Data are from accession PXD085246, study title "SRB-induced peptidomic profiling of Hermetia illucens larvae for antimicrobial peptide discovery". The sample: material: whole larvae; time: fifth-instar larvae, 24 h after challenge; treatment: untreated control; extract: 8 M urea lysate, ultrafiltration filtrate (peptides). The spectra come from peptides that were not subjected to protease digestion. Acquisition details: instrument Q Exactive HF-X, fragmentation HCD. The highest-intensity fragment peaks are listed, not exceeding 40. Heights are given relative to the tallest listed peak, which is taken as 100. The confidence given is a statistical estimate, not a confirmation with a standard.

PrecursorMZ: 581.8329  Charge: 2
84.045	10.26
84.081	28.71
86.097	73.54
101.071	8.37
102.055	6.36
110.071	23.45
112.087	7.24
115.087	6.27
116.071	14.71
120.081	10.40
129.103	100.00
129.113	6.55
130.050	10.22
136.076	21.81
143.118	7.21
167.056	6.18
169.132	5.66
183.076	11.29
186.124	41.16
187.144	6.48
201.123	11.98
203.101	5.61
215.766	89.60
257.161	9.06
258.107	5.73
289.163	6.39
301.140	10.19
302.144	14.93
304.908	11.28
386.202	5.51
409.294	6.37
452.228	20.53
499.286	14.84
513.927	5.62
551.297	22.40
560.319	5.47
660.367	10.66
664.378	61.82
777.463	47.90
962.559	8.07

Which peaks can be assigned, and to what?
289.163: y3
452.228: y4
551.297: y5
664.378: y6
777.463: y7
962.559: y9
130.050: b1
258.107: b3
386.202: b4
499.286: b5
183.076: b2-H2O
102.055: a1
186.124: internal-GK
257.161: internal-AGK
84.081: imm. K-NH3
86.097: imm. L/I
112.087: imm. R-NH3
129.113: imm. R
136.076: imm. Y

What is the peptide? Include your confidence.
[+42.0106]-SAGKILVYGGR
Confidence: very high

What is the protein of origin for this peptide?
Dihydropteridine reductase (HERILL_LOCUS5413, A0A7R8UK67), residues 2 to 12.

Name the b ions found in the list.
b1, b3, b4 and b5.